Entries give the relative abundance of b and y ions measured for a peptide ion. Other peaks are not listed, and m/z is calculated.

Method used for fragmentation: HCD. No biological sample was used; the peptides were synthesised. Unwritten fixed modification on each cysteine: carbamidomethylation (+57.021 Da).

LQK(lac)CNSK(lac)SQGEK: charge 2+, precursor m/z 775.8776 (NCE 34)
147.113  28.0 y1
242.150  69.0 b2
276.155  13.9 y2
333.177  51.0 y3
442.266  60.8 b3
461.235  32.6 y4
548.267  100.0 y5
748.384  36.1 y6
835.416  52.2 y7
949.458  99.9 y8

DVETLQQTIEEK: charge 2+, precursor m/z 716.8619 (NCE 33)
147.113  28.1 y1
215.103  100.0 b2
276.155  29.7 y2
344.145  33.5 b3
405.198  35.1 y3
438.227  5.1 y7^2
445.193  29.0 b4
518.282  28.0 y4
558.277  6.1 b5
619.330  46.3 y5
747.388  47.1 y6
814.394  5.5 b7
875.447  70.3 y7
988.531  51.9 y8
1089.579  65.1 y9
1218.621  42.7 y10

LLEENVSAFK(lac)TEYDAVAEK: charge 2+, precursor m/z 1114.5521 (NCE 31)
147.113  26.5 y1
227.175  59.4 b2
276.155  22.7 y2
347.193  68.1 y3
356.218  22.7 b3
446.261  21.8 y4
485.261  51.2 b4
517.298  32.8 y5
599.304  29.9 b5
632.325  19.9 y6
698.372  27.5 b6
717.362  5.9 b12^2
785.404  11.8 b7
795.388  36.0 y7
856.407  9.0 b14^2
891.925  23.1 b15^2
924.431  23.4 y8
936.947  3.3 y16^2
1003.509  5.5 b9
1025.479  41.3 y9
1041.499  0.7 b18^2
1203.626  2.9 b10
1225.595  78.8 y10
1372.663  36.9 y11
1443.700  32.4 y12
1530.732  100.0 y13
1596.779  1.6 b13
1629.801  13.5 y14
1743.844  3.5 y15
1872.886  8.8 y16

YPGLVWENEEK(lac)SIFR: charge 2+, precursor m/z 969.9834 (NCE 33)
175.119  10.0 y1
261.123  11.7 b2
318.145  37.0 b3
322.187  8.0 y2
431.229  21.8 b4
435.271  3.4 y3
522.303  11.0 y4
530.297  11.5 b5
705.338  0.5 y10^2
716.377  3.1 b6
722.420  12.6 y5
845.419  2.8 b7
851.462  12.7 y6
888.452  7.2 y14^2
959.462  0.6 b8
980.505  11.2 y7
1088.505  1.0 b9
1094.548  37.2 y8
1217.547  0.9 b10
1223.590  44.9 y9
1409.670  100.0 y10
1508.738  43.1 y11
1621.822  4.6 y12
1678.844  16.3 y13
1775.896  1.3 y14

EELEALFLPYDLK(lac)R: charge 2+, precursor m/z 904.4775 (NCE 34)
175.119  37.5 y1
259.092  26.5 b2
372.177  12.2 b3
375.235  3.2 y2
488.319  25.9 y3
501.219  3.2 b4
572.256  9.5 b5
603.346  3.2 y4
766.409  2.5 y5
832.409  2.4 b7
863.462  100.0 y6
976.546  41.8 y7
1123.615  62.0 y8
1236.699  23.1 y9
1307.736  21.5 y10
1436.778  6.6 y11
1549.862  1.3 y12

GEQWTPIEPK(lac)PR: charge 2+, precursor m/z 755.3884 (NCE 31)
175.119  26.3 y1
187.071  16.1 b2
272.172  13.6 y2
315.130  52.8 b3
454.764  4.8 y7^2
501.209  10.5 b4
505.287  3.9 y8^2
569.341  32.9 y4
598.327  1.4 y9^2
602.257  8.7 b5
619.806  1.1 b10^2
698.383  11.4 y5
699.310  1.8 b6
811.467  3.2 y6
908.520  100.0 y7
941.436  1.5 b8
1009.568  17.9 y8
1195.647  9.6 y9
1323.706  0.5 y10

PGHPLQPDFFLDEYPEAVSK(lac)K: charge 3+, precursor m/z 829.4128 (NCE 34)
147.113  9.9 y1
155.081  2.4 b2
292.140  5.7 b3
347.229  7.1 y2
415.735  6.4 y7^2
421.711  2.8 b8^2
434.261  12.0 y3
495.246  3.9 b9^2
502.277  3.6 b5
533.329  5.3 y4
568.780  3.1 b10^2
604.366  9.8 y5
630.336  17.4 b6
682.835  6.0 b12^2
733.409  4.4 y6
830.462  100.0 y7
842.416  6.4 b8
877.415  2.6 b15^2
989.484  8.4 b9
993.525  7.4 y8
1122.568  3.5 y9
1136.552  10.0 b10
1237.595  5.0 y10
1493.706  3.2 b13

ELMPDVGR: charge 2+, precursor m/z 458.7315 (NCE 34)
175.119  30.2 y1
232.140  20.0 y2
243.134  32.9 b2
272.148  28.1 y5^2
331.209  67.9 y3
446.236  31.4 y4
543.289  100.0 y5
674.329  30.8 y6
787.413  2.1 y7